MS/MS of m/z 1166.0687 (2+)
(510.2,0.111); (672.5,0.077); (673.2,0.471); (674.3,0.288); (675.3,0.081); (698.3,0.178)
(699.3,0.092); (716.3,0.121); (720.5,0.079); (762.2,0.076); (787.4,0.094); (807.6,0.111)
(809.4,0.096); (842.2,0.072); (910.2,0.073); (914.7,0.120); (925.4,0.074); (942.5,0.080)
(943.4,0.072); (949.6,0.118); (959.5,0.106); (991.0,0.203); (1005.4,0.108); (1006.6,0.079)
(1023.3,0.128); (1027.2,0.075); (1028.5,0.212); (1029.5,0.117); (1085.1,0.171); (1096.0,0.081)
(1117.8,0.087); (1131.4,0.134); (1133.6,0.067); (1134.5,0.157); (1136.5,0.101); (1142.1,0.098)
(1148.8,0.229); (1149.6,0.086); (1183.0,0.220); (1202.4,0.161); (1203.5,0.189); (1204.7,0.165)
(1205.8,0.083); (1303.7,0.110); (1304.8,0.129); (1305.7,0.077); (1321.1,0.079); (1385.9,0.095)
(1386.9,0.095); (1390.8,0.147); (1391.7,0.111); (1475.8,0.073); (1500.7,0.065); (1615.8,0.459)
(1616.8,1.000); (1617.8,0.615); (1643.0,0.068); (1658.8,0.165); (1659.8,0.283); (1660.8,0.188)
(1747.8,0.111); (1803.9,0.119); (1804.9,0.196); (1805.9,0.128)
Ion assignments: y7 = 673.2, y16 = 1390.8, y19 +PGA = 1615.8, y21 +GM = 1803.9, y24^2+ +GAL = 1023.3, b9 = 716.3, b21 = 1658.8, y18-18 = 1500.7, b7-18 = 510.2, b9-18 = 698.3, y12 or b13 = 1028.5, y15 or b16 = 1303.7, b9-18 isotope = 699.3, y16 isotope = 1391.7
Best match: AAGSGALGMPGASSTSGGGALPAASATR
Conf.: 0.90
Alternative assignments: n/a
Mods: none | Chemical formula: C94H159N31O36S | Calculated monoisotopic mass: 2330.1285 Da | Precursor error: -2.4 ppm | Protein match: Coatomer subunit gamma (CHLRE_06g310750v5, A0A2K3DRN1) | Protein positions: 601-628 | Organism: Chlamydomonas reinhardtii | Measured neutral mass: 2330.123 Da | Residues the ladder does not order: A1-S4, G5-L7, G8-M9, P10-A12, S13-L21, P22-R28

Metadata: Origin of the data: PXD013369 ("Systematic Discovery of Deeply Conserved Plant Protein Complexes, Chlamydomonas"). Derived from Chlamydomonas reinhardtii. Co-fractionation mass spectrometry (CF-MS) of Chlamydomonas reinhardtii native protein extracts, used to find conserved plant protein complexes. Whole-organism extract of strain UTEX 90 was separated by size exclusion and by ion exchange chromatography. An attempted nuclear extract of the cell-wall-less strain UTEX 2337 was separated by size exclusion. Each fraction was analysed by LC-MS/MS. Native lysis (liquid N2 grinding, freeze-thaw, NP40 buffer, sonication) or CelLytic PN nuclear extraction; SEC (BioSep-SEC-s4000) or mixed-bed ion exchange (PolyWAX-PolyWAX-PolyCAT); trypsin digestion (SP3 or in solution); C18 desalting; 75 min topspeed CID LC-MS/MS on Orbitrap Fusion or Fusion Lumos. The sample: run type: fraction series; strain: UTEX 2337 (cell wall-less); material: whole cells; extract: nuclear extract (CelLytic PN kit); method: size exclusion fractionation (BioSep-SEC-s4000), Orbitrap Fusion; fraction: 14. Proteins were digested with trypsin. Fragment tolerance: 0.5 m/z.